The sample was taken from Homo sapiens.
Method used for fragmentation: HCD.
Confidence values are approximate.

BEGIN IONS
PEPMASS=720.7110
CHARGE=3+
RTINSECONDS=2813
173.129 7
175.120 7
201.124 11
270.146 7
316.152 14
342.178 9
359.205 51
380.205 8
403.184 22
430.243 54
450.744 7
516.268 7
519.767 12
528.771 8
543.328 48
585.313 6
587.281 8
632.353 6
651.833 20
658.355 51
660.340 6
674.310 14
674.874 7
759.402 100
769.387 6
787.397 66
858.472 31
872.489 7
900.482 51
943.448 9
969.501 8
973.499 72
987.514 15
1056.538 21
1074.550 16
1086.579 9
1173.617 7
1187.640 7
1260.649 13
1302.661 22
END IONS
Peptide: [+42.0106]-VSKDDSIISSLDVTDIAPSR 90%
PTMs: acetylation on the N-terminus
Calculated monoisotopic mass: 2159.0958 Da
Intensity explained: 80%
Backbone bonds with an ion: 12 of 19
From protein: DNA repair protein XRCC4 (XRCC4, Q13426)
Taxon: Homo sapiens
Residues whose order the peaks leave open: V1-S6, P18-S19
Interpreted peaks:
175.120: y1 +R
359.205: y3 +PS
430.243: y4 +A
543.328: y5 +I
658.355: y6 +D
759.402: y7 +T
380.205: y7^2
858.472: y8 +V
973.499: y9 +D
1086.579: y10 +L
1173.617: y11 +S
1260.649: y12 +S
674.310: b6
900.482: b8 +II
450.744: b8^2
987.514: b9 +S
1302.661: b12 +SLD
651.833: b12^2
342.178: y3-NH3
969.501: b9-H2O
1056.538: b10-H2O
528.771: b10-H2O^2
585.313: b11-H2O^2
201.124: a2
316.152: internal DSI
403.184: internal SSLD